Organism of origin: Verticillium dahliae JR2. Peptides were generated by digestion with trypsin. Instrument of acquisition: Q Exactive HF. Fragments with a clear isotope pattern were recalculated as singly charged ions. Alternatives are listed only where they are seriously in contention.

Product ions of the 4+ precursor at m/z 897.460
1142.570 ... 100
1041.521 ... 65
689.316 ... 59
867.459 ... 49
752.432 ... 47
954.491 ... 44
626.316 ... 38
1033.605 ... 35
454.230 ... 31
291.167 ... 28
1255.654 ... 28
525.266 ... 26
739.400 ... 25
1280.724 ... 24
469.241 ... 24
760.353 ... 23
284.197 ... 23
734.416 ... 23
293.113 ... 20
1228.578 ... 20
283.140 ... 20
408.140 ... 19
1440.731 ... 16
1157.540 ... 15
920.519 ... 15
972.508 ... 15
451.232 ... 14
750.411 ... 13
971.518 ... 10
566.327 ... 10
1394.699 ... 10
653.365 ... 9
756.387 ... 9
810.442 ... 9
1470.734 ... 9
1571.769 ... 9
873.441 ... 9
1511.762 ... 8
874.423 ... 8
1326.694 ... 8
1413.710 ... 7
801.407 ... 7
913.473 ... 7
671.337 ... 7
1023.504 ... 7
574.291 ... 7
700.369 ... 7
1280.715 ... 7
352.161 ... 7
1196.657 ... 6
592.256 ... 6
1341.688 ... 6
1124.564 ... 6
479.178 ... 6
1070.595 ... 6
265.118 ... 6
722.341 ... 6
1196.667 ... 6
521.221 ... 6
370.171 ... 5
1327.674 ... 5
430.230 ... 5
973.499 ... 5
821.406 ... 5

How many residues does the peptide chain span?
Number of residues: 36.

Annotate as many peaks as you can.
291.17: y3
454.23: y4
525.27: y5
626.32: y6
739.40: y7
810.44: y8
867.46: y9
954.49: y10
1041.52: y11
1142.57: y12
1255.65: y13
1326.69: y14
1413.71: y15
1470.73: y16
284.20: b3
566.33: b6
653.37: b7
752.43: b8
920.52: b10
1033.61: b11
1196.67: b12
1440.73: b14
1511.76: b15
469.24: y10-NH3++
1023.50: y11-H2O
1124.56: y12-H2O
734.42: b8-H2O
265.12: YE-CO internal
283.14: PNA internal
293.11: YE internal
370.17: PNAS internal
408.14: YED internal
479.18: YEDA internal
521.22: LYED internal
574.29: PALYE internal
689.32: PALYED internal

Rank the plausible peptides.
1) AIVPNASVPALYEDALVYETGSAITSSGALTAYSGK | 99%

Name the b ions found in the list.
b3, b6, b7, b8, b10, b11, b12, b14 and b15.

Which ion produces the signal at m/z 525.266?
What appears at m/z 525.266 is y5, namely the last 5 residues (AYSGK), charge 1+.

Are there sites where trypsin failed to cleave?
Count: 0.

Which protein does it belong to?
Phosphoenolpyruvate carboxykinase (ATP) (VDGE_07446, A0A444RQC2), residues 75 to 110 (not unique: other genes encoding it, 1).